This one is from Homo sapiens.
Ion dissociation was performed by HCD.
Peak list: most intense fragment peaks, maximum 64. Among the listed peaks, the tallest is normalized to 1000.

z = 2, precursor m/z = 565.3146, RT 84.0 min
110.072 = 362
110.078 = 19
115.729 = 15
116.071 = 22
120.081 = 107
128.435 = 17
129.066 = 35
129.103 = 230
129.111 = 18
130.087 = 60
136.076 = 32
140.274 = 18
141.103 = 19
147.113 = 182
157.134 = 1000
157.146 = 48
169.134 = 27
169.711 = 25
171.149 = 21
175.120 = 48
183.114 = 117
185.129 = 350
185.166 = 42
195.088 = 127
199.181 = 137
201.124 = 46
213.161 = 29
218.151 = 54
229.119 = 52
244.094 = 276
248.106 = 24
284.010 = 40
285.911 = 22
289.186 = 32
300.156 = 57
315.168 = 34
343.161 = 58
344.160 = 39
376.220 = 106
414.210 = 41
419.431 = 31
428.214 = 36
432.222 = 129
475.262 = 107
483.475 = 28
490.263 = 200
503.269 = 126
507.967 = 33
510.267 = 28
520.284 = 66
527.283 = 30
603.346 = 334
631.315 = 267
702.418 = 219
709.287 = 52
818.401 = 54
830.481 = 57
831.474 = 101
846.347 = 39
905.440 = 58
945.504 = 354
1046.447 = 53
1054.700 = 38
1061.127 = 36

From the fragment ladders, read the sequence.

The precursor sits at m/z 565.3146 with charge 2+, so the neutral mass is 1128.615 Da.

y ions, from the C-terminus, starting at water plus a proton (19.018):
y1 147.113: +128.095 = K
y2 218.151: +71.038 = A
y3 289.186: +71.035 = A
y4 376.220: +87.034 = S
y5 490.263: +114.043 = N
y6 603.346: +113.083 = L/I
y7 702.418: +99.072 = V
y8 830.481: +128.063 = Q
y9 945.504: +115.023 = D
Last y -> MH+ (whole peptide): 184.12 = tentatively A + L/I, order unknown

b ions: N-terminus first, starting mass one proton (1.007):
b2 185.129: +184.122 = tentatively A + L/I, order unknown
b3 300.156: +115.027 = D
b4 428.214: +128.058 = Q
b5 527.283: +99.069 = V

Together the steps give (184.122 Da)DQVLNSAAK, with each open stretch written as its mass. Leu and Ile weigh the same, so both are written L.

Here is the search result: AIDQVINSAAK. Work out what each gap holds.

- AI: calculated 184.121, observed 184.122
Total: 1128.614 Da calculated, 1128.615 Da from the precursor.

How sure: 0.99
Peak assignments:
147.113  y1+
218.151  y2+
289.186  y3+
376.220  y4+
490.263  y5+
603.346  y6+
702.418  y7+
830.481  y8+
945.504  y9+
185.129  b2+
300.156  b3+
428.214  b4+
527.283  b5+
129.103  y1-H2O+
130.087  y1-NH3+
201.124  y2-NH3+
157.134  a2+
185.166  VI-CO internal
213.161  VI internal
229.119  ID internal
244.094  DQ internal
315.168  INS internal
343.161  DQV internal
344.160  NSAA internal